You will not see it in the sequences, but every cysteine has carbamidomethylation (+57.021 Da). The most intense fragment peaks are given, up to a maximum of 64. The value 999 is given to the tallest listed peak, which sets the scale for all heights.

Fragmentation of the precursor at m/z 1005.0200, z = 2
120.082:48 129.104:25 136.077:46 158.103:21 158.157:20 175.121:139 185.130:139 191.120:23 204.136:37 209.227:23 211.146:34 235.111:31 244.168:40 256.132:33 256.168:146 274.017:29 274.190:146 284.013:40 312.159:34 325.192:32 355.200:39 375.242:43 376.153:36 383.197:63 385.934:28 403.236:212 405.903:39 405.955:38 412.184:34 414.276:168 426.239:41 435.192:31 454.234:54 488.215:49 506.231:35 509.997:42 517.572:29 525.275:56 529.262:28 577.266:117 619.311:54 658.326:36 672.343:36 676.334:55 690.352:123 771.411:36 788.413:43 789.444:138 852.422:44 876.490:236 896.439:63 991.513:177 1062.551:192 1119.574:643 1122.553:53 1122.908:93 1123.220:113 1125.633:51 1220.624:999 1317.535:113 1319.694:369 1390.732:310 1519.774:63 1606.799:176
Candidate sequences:
1. LAAFSEAVTGADSSSLVEVR [99%]
Formula: C86H141N23O32
Monoisotopic mass: 2008.0113 Da
Precursor error: +7.0 ppm
Bond coverage: 14 of 19
Taxon: Homo sapiens
Residues the ladder does not order: L1-A2, S13-V17
Peak assignments:
- F immonium, 120.082
- y1, 175.121
- b2, 185.130
- int. FS, 235.111
- b3, 256.168
- y2, 274.190
- a4, 375.242
- b4, 403.236
- int. AFSE, 435.192
- b6, 619.311
- b7-H2O, 672.343
- b7, 690.352
- b8-H2O, 771.411
- y8, 876.490
- y9, 991.513
- y10, 1062.551
- y11, 1119.574
- y12, 1220.624
- y13, 1319.694
- y14, 1390.732
- y15, 1519.774
- b17, 1606.799

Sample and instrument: Organism of origin: Homo sapiens. Frag. method: HCD.